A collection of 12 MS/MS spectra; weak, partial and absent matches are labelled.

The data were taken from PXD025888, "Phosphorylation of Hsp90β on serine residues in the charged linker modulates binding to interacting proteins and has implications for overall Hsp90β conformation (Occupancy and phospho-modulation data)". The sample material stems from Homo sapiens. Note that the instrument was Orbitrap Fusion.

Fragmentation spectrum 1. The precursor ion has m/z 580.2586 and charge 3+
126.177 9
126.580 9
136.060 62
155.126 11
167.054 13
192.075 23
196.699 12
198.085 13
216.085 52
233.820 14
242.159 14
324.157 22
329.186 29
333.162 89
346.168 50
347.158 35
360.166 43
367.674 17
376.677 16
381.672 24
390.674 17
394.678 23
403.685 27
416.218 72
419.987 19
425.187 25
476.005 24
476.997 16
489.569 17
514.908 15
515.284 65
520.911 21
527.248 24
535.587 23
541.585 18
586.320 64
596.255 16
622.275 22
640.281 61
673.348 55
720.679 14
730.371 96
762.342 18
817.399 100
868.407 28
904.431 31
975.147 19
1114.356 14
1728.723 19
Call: TSR[Label:13C(6)15N(4)]DTS[Phospho]PSSGSAVSSSK[Label:13C(6)15N(2)]
Match probability: 60%
Close rivals: TS[Phospho]R[Label:13C(6)15N(4)]DTSPSSGSAVSSSK[Label:13C(6)15N(2)] 15%; T[Phospho]SR[Label:13C(6)15N(4)]DTSPSSGSAVSSSK[Label:13C(6)15N(2)] 10%; TSR[Label:13C(6)15N(4)]DT[Phospho]SPSSGSAVSSSK[Label:13C(6)15N(2)] 10%
The peaks do not settle the modification site.
Identified fragments for the leading candidate:
y(1): 155.13
y(2): 242.16
y(3): 329.19
y(4): 416.22
y(5): 515.28
y(6): 586.32
b(6)-H3PO4: 640.28
y(7): 673.35
y(8): 730.37
y(9): 817.40
y(10): 904.43

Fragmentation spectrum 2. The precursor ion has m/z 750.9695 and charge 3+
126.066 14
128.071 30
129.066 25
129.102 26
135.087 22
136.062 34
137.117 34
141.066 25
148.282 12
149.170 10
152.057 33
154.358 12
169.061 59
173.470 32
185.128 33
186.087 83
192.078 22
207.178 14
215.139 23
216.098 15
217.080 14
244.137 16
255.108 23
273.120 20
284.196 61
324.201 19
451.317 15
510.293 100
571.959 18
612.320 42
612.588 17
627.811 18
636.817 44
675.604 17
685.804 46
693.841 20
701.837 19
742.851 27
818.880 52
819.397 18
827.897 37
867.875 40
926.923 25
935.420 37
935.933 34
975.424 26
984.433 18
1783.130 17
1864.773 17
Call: unassigned

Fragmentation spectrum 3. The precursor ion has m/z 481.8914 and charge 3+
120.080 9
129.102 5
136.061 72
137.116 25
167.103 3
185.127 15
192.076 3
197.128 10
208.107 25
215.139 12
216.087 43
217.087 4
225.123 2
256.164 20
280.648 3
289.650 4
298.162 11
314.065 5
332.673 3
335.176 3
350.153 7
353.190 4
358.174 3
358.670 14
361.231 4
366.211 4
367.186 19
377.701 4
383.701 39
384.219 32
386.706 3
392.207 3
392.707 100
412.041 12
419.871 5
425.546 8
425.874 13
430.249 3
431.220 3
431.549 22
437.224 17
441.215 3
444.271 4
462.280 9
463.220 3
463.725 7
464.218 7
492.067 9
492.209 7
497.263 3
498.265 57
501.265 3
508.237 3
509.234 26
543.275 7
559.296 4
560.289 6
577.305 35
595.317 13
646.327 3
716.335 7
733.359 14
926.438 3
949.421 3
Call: unknown

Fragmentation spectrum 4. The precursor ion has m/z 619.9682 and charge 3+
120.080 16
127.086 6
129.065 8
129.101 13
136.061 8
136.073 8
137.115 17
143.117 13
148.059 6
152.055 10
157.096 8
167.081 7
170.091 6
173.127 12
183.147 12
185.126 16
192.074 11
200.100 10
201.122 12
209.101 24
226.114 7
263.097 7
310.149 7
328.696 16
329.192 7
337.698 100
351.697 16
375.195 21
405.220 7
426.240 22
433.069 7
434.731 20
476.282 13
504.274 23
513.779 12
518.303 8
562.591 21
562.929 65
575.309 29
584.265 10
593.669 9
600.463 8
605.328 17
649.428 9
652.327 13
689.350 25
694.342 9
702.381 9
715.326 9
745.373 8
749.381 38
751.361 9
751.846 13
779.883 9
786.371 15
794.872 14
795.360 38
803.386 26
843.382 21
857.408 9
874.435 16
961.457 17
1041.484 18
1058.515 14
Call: AHTLLS[Phospho]PPSANNATFAR[Label:13C(6)15N(4)]
Match probability: 98%
Identified fragments:
imm(F): 120.08
y(1): 185.13
b(2): 209.10
b(3): 310.15
b(7)-H3PO4++: 351.70
b(4)-H2O: 405.22
y(4): 504.27
b(5)-H2O: 518.30
y(5): 575.31
b(6)-H3PO4: 605.33
y(6): 689.35
b(7)-H3PO4: 702.38
y(7)-NH3: 786.37
y(7): 803.39
y(8)-NH3: 857.41
y(8): 874.44
y(9): 961.46
y(10)-NH3: 1041.48
y(10): 1058.52

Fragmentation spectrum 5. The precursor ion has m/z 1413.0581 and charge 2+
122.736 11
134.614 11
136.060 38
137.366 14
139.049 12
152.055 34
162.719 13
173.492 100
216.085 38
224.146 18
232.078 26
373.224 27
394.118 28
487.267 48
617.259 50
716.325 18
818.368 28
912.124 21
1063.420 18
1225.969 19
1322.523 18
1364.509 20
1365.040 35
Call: unassigned

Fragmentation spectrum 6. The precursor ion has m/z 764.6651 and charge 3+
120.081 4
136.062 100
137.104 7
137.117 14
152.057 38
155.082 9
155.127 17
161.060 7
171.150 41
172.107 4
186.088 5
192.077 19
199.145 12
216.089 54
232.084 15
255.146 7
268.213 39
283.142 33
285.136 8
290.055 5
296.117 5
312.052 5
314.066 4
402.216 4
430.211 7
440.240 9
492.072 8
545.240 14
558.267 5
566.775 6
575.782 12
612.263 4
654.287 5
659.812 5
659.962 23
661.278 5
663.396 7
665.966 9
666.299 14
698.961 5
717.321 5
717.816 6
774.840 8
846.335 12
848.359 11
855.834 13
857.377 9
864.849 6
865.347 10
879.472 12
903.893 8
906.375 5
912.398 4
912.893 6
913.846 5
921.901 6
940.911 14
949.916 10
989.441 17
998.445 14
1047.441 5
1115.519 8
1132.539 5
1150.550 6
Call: none found

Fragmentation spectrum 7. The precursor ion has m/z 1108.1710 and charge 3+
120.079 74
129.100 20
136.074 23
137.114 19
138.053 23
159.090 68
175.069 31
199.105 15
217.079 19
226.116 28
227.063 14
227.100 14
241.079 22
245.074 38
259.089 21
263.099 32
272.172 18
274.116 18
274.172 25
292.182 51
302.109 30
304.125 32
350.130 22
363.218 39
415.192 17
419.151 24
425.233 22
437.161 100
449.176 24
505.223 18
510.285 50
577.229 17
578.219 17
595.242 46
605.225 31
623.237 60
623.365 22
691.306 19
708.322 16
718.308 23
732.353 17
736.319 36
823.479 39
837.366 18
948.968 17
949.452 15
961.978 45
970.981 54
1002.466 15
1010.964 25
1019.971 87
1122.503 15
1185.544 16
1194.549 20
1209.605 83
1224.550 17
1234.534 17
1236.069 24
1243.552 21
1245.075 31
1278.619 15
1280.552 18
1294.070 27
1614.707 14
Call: no confident match

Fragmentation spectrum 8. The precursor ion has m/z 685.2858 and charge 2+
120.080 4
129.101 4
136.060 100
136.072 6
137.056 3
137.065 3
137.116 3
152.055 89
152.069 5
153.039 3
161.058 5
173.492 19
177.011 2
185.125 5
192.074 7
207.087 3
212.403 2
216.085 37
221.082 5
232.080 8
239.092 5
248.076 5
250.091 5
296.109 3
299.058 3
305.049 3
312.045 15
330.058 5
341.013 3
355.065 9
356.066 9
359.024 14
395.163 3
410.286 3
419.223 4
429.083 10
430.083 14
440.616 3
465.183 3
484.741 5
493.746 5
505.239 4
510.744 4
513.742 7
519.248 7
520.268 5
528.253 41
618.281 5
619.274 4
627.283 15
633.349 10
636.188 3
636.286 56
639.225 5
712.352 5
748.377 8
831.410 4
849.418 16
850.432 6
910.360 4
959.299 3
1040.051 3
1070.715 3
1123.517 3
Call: SES[Phospho]HTDLTFSR[Label:13C(6)15N(4)]
Match probability: 75%
Close rivals: S[Phospho]ESHTDLTFSR[Label:13C(6)15N(4)] 25%
The peaks do not settle the modification site.
Identified fragments for the leading candidate:
imm(F): 120.08
y(1): 185.13
y(3): 419.22
y(8)-H2O++: 484.74
y(8)++: 493.75
y(4): 520.27
y(9)-H3PO4++: 528.25
y(5): 633.35
precursor-H3PO4++: 636.29
b(6)-H3PO4: 639.23
y(6): 748.38
y(7)-H2O: 831.41
y(7): 849.42
y(7) isotope: 850.43

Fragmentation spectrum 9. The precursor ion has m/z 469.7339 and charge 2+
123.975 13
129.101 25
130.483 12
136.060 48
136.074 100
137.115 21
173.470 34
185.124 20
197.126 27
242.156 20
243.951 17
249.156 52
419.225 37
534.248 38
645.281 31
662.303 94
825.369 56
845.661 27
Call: IYQDAYR[Label:13C(6)15N(4)]
Match probability: 99%
Identified fragments:
imm(Y): 136.07
y(1): 185.12
a(2): 249.16
y(3): 419.23
y(4): 534.25
y(5)-NH3: 645.28
y(5): 662.30
y(6): 825.37

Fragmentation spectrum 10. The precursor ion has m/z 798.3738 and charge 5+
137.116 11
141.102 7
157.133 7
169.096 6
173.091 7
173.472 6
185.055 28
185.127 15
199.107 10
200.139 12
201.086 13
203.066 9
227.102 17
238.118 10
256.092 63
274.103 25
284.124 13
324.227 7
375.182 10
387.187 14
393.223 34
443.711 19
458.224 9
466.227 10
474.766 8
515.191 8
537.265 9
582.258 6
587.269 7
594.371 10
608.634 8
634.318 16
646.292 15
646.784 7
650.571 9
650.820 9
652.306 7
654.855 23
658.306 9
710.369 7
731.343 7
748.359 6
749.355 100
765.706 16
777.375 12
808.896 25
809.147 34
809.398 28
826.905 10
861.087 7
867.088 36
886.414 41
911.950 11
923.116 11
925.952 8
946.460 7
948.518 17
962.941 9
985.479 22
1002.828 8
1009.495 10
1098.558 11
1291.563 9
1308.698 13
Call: no peptide assigned

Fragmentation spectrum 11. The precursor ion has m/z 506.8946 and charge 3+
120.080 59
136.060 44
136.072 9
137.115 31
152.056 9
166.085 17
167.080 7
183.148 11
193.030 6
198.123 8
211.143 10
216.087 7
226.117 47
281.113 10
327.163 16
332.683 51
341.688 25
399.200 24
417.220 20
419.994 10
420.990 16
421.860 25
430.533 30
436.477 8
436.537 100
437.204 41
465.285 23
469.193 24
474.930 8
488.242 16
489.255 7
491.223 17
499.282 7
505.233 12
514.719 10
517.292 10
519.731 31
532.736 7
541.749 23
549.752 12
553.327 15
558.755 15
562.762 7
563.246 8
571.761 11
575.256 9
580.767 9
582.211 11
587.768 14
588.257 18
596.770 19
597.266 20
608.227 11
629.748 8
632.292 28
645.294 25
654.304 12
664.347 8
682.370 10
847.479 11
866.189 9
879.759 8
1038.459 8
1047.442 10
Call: LPQTS[Phospho]DDEK[Label:13C(6)15N(2)]K[Label:13C(6)15N(2)]DF
Match probability: 95%
Close rivals: LPQT[Phospho]SDDEK[Label:13C(6)15N(2)]K[Label:13C(6)15N(2)]DF 5%
The peaks do not settle the modification site.
Identified fragments for the leading candidate:
imm(F): 120.08
y(1): 166.09
a(2): 183.15
b(2): 211.14
y(2): 281.11
internal PQT: 327.16
y(5)-H2O++: 332.68
y(5)++: 341.69
y(6)++: 399.20
y(3): 417.22
y(11)+++: 469.19
y(8)-H3PO4++: 491.22
internal DEK[Label:13C(6)15N(2)]K[Label:13C(6)15N(2)]: 517.29
y(9)-H3PO4++: 541.75
y(4): 553.33
y(11)-H3PO4++: 654.30
y(5): 682.37

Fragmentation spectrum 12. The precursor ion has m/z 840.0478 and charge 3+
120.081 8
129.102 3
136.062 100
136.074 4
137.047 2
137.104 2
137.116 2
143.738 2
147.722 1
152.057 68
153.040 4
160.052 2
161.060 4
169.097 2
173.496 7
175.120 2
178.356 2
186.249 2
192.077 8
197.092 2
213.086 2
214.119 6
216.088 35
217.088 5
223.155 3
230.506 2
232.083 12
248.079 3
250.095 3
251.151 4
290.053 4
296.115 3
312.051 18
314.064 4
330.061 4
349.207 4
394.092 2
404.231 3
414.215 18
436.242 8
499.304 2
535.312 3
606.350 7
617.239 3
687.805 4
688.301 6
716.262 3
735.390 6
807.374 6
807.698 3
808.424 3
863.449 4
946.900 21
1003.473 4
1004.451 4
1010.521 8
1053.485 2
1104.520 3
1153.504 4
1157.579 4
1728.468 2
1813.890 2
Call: not identified